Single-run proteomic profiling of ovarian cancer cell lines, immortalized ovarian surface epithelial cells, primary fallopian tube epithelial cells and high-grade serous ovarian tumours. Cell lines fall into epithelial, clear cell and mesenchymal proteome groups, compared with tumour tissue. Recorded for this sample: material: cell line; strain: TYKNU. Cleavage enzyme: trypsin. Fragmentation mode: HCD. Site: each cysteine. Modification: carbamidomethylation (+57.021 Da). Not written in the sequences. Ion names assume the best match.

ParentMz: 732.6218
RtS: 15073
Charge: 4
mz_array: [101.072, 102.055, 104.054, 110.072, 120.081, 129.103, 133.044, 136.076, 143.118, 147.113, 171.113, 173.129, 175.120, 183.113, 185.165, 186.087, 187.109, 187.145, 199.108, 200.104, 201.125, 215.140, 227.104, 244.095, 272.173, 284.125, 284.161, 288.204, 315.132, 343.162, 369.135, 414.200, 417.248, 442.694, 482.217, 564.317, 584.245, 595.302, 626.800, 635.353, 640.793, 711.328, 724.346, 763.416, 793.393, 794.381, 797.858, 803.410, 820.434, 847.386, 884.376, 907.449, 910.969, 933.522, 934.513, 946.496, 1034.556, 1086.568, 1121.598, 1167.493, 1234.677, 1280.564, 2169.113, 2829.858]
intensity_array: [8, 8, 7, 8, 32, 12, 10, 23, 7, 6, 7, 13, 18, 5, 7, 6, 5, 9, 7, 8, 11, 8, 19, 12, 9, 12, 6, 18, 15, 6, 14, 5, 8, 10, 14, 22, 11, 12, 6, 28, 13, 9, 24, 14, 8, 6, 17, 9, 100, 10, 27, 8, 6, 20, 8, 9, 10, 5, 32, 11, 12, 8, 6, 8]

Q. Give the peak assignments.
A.
m/z 101.072: imm(Q)
m/z 102.055: imm(E)
m/z 110.072: imm(H)
m/z 120.081: imm(F)
m/z 133.044: imm(C(cam))
m/z 143.118: GL-28 internal
m/z 171.113: GL internal
m/z 173.129: IS-28 internal
m/z 175.120: y1
m/z 183.113: IS-18 internal
m/z 186.087: GQ internal
m/z 187.145: TI-28 internal
m/z 199.108: PE-28 internal
m/z 200.104: AQ internal
m/z 201.125: IS internal
m/z 215.140: TI internal
m/z 227.104: PE internal
m/z 244.095: QD internal
m/z 284.125: PEG internal
m/z 288.204: y2
m/z 315.132: AQD internal
m/z 343.162: QDV internal
m/z 369.135: b3
m/z 414.200: AQDV internal
m/z 417.248: y3
m/z 442.694: b7^2
m/z 482.217: b4
m/z 564.317: y4
m/z 584.245: b10^2
m/z 595.302: b5
m/z 635.353: y5
m/z 640.793: b11^2
m/z 724.346: b6
m/z 763.416: y6
m/z 797.858: b14^2
m/z 803.410: y7-17
m/z 820.434: y7
m/z 847.386: b15^2
m/z 884.376: b7
m/z 933.522: y8
m/z 1034.556: y9
m/z 1121.598: y10
m/z 1167.493: b10
m/z 1234.677: y11
m/z 1280.564: b11

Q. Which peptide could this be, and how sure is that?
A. ACHILECPEGLAQDVISTIGQAFELR (secure, 99%)

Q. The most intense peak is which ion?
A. m/z 820.434 corresponds to y7, i.e. the last 7 residues (GQAFELR), charge 1+.

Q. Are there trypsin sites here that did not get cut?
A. No.